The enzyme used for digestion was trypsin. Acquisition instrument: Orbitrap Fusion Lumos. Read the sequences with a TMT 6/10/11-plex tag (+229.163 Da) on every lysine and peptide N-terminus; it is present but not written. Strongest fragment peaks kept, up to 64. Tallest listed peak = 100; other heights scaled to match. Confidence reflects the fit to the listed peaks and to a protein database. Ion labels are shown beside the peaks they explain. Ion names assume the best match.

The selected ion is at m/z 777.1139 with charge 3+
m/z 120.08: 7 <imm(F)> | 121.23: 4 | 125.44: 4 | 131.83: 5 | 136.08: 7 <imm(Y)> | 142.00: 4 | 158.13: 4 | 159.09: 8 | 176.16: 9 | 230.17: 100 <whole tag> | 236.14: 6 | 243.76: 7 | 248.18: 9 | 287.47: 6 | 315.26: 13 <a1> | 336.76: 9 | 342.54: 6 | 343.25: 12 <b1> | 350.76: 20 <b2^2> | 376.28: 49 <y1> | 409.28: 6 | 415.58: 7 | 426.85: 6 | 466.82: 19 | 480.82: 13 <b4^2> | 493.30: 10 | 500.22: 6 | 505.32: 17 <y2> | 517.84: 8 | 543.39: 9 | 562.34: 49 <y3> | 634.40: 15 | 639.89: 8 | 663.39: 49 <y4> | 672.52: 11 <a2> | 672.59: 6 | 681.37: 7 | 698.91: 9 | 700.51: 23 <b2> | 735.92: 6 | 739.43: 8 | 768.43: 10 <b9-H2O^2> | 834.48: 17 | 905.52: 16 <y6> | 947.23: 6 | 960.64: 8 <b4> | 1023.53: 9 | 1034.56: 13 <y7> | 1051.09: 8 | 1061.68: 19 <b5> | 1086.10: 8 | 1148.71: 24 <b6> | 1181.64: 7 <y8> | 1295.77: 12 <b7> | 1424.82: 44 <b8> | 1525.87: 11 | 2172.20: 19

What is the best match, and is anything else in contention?
#1 LKPYTSFEELTGEK - 99%

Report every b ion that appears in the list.
b1, b2, b4, b5, b6, b7 and b8.